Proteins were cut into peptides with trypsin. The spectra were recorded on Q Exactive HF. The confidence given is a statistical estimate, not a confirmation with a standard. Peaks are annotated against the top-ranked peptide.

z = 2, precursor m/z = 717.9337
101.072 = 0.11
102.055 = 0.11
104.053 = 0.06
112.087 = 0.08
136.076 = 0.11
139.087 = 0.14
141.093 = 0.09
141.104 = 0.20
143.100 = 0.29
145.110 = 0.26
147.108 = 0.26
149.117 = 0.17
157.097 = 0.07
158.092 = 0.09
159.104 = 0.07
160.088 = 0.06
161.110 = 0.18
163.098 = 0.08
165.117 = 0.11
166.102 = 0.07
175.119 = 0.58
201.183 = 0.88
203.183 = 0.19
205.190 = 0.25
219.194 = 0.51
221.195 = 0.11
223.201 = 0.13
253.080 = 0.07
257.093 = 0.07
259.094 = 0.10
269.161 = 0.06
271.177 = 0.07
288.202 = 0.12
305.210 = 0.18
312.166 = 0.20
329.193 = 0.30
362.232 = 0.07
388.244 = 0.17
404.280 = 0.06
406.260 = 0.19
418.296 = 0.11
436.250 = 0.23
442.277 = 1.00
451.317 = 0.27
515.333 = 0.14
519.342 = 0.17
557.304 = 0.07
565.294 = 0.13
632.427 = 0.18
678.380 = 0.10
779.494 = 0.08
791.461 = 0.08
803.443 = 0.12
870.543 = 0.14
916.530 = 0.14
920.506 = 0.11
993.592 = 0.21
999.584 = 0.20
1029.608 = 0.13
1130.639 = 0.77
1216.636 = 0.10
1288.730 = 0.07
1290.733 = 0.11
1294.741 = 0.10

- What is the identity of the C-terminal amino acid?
  R (arginine).

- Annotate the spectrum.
  175.119: y1; 329.193: y3; 442.277: y4; 557.304: y5; 803.443: y7; 916.530: y8; 1029.608: y9; 406.260: b1; 519.342: b2; 632.427: b3; 779.494: b4; 993.592: b6; 158.092: y1-NH3; 312.166: y3-NH3; 112.087: imm(R-NH3); 305.210: tag ion

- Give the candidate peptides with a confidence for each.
  1. [+304.2054]-TLLFVDIPGR (prob. 99%)
Likely interfering peptide: [+304.2054]-MELLEVQLR (2+), giving 288.202: y2; 515.333: y4; 565.294: b2; 678.380: b3; 791.461: b4; 870.543: y7; 920.506: b5; 999.584: y8